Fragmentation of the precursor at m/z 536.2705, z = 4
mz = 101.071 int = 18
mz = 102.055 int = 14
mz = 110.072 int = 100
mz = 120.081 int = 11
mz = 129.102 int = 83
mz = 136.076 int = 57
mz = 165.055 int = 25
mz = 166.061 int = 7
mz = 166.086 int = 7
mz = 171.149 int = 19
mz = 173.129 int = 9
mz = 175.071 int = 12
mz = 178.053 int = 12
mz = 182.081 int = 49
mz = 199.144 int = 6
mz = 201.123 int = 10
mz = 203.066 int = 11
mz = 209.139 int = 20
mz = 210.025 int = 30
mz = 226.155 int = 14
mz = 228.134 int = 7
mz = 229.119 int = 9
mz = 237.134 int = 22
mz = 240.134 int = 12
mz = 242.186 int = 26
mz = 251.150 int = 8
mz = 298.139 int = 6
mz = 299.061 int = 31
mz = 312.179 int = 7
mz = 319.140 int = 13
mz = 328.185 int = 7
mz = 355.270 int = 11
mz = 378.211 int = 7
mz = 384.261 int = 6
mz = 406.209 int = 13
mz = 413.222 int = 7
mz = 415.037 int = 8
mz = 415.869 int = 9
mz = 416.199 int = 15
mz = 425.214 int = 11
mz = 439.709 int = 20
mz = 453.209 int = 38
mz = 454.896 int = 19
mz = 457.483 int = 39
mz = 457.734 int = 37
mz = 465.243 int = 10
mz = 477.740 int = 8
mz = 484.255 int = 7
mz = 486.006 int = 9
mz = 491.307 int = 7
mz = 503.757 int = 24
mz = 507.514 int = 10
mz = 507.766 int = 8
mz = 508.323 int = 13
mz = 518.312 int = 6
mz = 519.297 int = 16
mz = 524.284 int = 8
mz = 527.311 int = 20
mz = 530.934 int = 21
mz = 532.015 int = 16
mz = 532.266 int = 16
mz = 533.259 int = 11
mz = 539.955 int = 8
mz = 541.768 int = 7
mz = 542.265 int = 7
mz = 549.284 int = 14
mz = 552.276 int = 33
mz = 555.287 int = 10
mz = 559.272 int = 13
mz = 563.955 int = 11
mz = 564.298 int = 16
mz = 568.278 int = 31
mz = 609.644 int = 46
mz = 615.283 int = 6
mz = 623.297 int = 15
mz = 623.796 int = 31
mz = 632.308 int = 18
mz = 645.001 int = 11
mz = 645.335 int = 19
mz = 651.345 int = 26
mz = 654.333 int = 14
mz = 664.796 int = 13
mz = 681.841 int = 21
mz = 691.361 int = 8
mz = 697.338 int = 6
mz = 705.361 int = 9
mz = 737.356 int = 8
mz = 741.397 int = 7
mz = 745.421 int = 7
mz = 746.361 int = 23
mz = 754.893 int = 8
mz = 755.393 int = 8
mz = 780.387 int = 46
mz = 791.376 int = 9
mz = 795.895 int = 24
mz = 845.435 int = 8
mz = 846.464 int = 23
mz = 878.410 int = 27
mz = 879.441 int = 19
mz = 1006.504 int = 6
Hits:
1) DSIHVVEVQEKSSGRTAHY: 99%
Mods: none
Molecular formula: C91H144N28O32
Backbone bonds with an ion: 14 of 18
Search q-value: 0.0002
Organism: Homo sapiens
Measured neutral mass: 2141.053 Da
Order taken from the database: S13-A17
Peaks accounted for: 101.071: Q immonium, 102.055: E immonium, 110.072: H immonium, 136.076: Y immonium, 171.149: internal VV-CO, 173.129: internal SI-CO, 175.071: a2, 182.081: y1, 199.144: internal VV, 201.123: internal SI, 203.066: b2, 209.139: internal HV-CO, 228.134: internal VQ, 229.119: internal VE, 237.134: internal HV, 251.150: internal IH, 298.139: b3-H2O, 319.140: y2, 328.185: internal VVE, 425.214: a4, 439.709: y8(2+), 453.209: b4, 454.896: y12(3+), 457.483: y16(4+), 457.734: y16(4+) 13C, 465.243: internal HVVE, 503.757: y9(2+), 507.514: y18(4+), 507.766: y18(4+) 13C, 524.284: a5, 530.934: y14(3+), 532.015: precursor-NH3(4+), 532.266: precursor-NH3(4+) 13C, 552.276: b5, 559.272: y10-H2O(2+), 563.955: y15(3+), 568.278: y10(2+), 609.644: y16(3+), 623.297: y11-H2O(2+), 623.796: y11-NH3(2+), 632.308: y11(2+), 651.345: b6, 654.333: b18(3+), 681.841: y12(2+), 737.356: y13-H2O(2+), 746.361: y13(2+), 780.387: b7, 791.376: y7, 795.895: y14(2+), 845.435: y15(2+), 878.410: y8, 1006.504: y9

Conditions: Sample from Homo sapiens. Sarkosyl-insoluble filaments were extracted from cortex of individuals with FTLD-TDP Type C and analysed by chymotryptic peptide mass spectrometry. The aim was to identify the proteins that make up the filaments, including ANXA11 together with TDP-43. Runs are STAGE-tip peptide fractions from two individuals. Experimental condition: material: prefrontal cortex, sarkosyl-insoluble filament extract; clinical group: FTLD-TDP type C; extract: sarkosyl-insoluble, chymotrypsin digest; fraction: 2. Digested with chymotrypsin. The spectra come from Q Exactive Plus, and fragmentation was by HCD.